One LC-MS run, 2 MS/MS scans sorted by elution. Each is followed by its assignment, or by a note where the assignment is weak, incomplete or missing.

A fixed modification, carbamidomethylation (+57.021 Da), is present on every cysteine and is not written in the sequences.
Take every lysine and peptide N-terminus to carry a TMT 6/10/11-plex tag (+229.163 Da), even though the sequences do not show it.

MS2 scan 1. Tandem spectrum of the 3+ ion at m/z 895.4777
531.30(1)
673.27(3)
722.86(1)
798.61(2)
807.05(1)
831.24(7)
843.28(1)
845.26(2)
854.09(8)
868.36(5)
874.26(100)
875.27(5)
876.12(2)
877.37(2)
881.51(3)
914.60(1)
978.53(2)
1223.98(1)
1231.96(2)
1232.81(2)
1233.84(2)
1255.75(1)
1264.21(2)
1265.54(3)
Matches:
- KM[Oxidation]EDSVGCLETAEEVKR (confidence 0.60)
- something else (confidence 0.40)
Marked peaks:
b4 978.53

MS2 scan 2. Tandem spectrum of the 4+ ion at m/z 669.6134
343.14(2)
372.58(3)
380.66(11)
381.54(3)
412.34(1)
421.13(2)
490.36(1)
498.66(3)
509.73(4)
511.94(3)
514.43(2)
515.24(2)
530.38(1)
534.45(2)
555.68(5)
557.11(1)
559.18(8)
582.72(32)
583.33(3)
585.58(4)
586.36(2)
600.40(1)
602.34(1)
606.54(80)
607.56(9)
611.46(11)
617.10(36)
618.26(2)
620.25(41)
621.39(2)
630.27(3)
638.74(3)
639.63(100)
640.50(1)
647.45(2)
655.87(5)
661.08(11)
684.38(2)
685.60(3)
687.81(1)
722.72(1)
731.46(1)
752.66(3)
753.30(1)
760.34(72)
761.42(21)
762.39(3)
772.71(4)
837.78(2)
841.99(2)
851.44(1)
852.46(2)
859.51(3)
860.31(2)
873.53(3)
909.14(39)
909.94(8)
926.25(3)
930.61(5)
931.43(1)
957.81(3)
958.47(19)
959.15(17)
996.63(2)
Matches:
- GDCTVLKPTLMAAVPEIMDR (confidence 0.90)
Marked peaks:
y6 760.34
b13^2+ 909.14
b7^2+ 617.10
y6 iso1 761.42
b14^2+ 958.47
y6^2+ 380.66
y8 930.61
b10^2+ 772.71
y7 859.51
b12^2+ 873.53
y15^2+ 957.81
y7 iso1 860.31
y3 421.13
y8 iso1 931.43

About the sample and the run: The material is from Homo sapiens. Conditions of this sample: fraction: 17. Digest: trypsin. Measured on Orbitrap Fusion Lumos (CID). MS2 resolution: low (0.5 m/z tolerance).